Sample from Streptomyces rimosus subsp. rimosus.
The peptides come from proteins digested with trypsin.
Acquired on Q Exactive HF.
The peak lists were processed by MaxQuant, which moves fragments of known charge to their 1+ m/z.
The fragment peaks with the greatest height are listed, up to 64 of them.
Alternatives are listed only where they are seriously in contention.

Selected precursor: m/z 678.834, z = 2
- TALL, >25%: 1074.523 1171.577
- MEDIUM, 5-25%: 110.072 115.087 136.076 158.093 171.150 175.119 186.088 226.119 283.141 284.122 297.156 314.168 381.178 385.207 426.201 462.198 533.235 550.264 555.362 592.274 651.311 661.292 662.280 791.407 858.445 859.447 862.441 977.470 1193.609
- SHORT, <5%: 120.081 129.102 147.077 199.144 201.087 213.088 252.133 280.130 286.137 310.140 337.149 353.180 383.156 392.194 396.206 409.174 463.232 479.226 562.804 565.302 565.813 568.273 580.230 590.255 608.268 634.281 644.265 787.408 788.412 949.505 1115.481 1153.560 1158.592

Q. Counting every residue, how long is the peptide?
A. It has 13 residues.

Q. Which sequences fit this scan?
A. NAPPDAPGAYVER
Certainty: highly likely

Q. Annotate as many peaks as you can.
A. y1 +R = 175.119 | y7 = 791.407 | y7++ = 396.206 | y8 +A = 862.441 | y9 +D = 977.470 | y10 +P = 1074.523 | y11 +P = 1171.577 | b2 +NA = 186.088 | b3 +P = 283.141 | y11-H2O = 1153.560 | a2 = 158.093 | int PD = 213.088 | int APG = 226.119 | int APGA = 297.156 | int PPD = 310.140 | int APPD = 381.178 | imm. Y = 136.076